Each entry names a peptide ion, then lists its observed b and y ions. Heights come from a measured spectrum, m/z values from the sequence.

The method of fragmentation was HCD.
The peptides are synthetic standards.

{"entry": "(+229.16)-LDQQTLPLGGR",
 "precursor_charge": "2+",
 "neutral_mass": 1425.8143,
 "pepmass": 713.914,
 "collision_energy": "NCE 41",
 "msms": {"458.281": [100.0, "b2"], "714.398": [82.0, "b4"], "969.548": [71.0, "y9"], "499.299": [61.0, "y5"], "815.446": [55.0, "b5"], "175.119": [39.0, "y1"], "586.340": [39.0, "b3"], "343.254": [34.0, "b1"], "928.530": [27.0, "b6"], "1084.575": [26.0, "y10"], "612.383": [21.0, "y6"], "713.430": [20.0, "y7"], "289.162": [17.0, "y3"], "841.489": [11.0, "y8"], "232.140": [7.0, "y2"], "402.246": [5.0, "y4"], "1025.583": [2.0, "b7"], "1138.667": [2.0, "b8"]}}

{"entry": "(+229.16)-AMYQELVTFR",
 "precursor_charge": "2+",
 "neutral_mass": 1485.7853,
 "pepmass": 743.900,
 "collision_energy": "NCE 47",
 "msms": {"301.207": [100.0, "b1"], "432.248": [98.0, "b2"], "175.119": [97.0, "y1"], "852.412": [76.0, "b5"], "595.311": [70.0, "b3"], "723.370": [59.0, "b4"], "635.388": [22.0, "y5"], "322.187": [21.0, "y2"], "423.235": [16.0, "y3"], "965.496": [11.0, "b6"], "522.303": [8.0, "y4"], "892.489": [5.0, "y7"], "764.430": [3.0, "y6"], "1055.552": [3.0, "y8"]}}

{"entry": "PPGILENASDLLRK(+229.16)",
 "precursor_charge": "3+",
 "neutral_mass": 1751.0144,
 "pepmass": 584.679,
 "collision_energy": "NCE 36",
 "msms": {"694.409": [100.0, "y10++"], "779.462": [88.0, "y12++"], "827.988": [81.0, "y13++"], "637.867": [65.0, "y9++"], "379.776": [47.0, "y4++"], "573.346": [38.0, "y8++"], "750.951": [27.0, "y11++"], "376.276": [16.0, "y1"], "516.324": [10.0, "y7++"], "994.484": [10.0, "b10"], "365.218": [8.0, "b4"], "252.134": [7.0, "b3"], "758.545": [5.0, "y4"], "1145.684": [5.0, "y8"], "1274.727": [5.0, "y9"], "195.113": [4.0, "b2"], "480.806": [4.0, "y6++"], "960.604": [4.0, "y6"], "1387.811": [4.0, "y10"], "478.302": [3.0, "b5"], "1031.641": [3.0, "y7"], "437.290": [2.0, "y5++"], "607.345": [2.0, "b6"], "721.388": [2.0, "b7"], "879.457": [2.0, "b9"], "323.234": [1.0, "y3++"], "688.880": [1.0, "b13++"], "792.425": [1.0, "b8"], "873.572": [1.0, "y5"]}}

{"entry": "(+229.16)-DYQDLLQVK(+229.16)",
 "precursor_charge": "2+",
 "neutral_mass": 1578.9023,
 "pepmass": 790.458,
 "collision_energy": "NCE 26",
 "msms": {"751.346": [100.0, "b4"], "376.276": [75.0, "y1"], "829.571": [71.0, "y5"], "345.197": [43.0, "b1"], "603.403": [41.0, "y3"], "475.344": [39.0, "y2"], "716.487": [30.0, "y4"], "864.430": [29.0, "b5"], "977.514": [27.0, "b6"], "1105.573": [27.0, "b7"], "1204.641": [25.0, "b8"], "636.319": [21.0, "b3"], "508.260": [20.0, "b2"], "944.598": [16.0, "y6"], "1235.720": [15.0, "y8"], "1072.656": [11.0, "y7"]}}

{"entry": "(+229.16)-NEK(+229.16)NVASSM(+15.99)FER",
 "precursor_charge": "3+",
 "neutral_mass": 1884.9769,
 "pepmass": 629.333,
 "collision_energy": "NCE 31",
 "msms": {"175.119": [100.0, "y1"], "522.316": [80.0, "b5++"], "557.835": [61.0, "b6++"], "856.440": [57.0, "b11++"], "472.782": [42.0, "b4++"], "718.384": [39.0, "b9++"], "601.351": [30.0, "b7++"], "644.867": [27.0, "b8++"], "415.760": [23.0, "b3++"], "473.256": [23.0, "b2"], "843.367": [22.0, "y7"], "791.919": [20.0, "b10++"], "707.372": [16.0, "y10++"], "344.213": [12.0, "b1"], "772.329": [11.0, "y6"], "771.893": [8.0, "y11++"], "451.230": [6.0, "y3"], "942.435": [5.0, "y8"], "304.162": [4.0, "y2"], "1056.478": [4.0, "y9"], "1114.662": [2.0, "b6"]}}

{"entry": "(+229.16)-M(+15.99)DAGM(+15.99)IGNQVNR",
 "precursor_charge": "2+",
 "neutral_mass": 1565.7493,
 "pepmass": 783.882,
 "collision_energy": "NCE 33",
 "msms": {"175.119": [100.0, "y1"], "492.233": [68.6, "b2"], "1075.531": [64.7, "y10"], "687.353": [54.9, "y6"], "800.437": [54.9, "y7"], "377.206": [31.4, "b1"], "767.327": [31.4, "b5"], "1190.558": [31.4, "y11"], "289.162": [29.4, "y2"], "563.270": [29.4, "b3"], "516.289": [13.7, "y4"], "388.230": [11.8, "y3"], "620.291": [11.8, "b4"], "630.332": [11.8, "y5"], "1004.494": [11.8, "y9"], "880.411": [9.8, "b6"]}}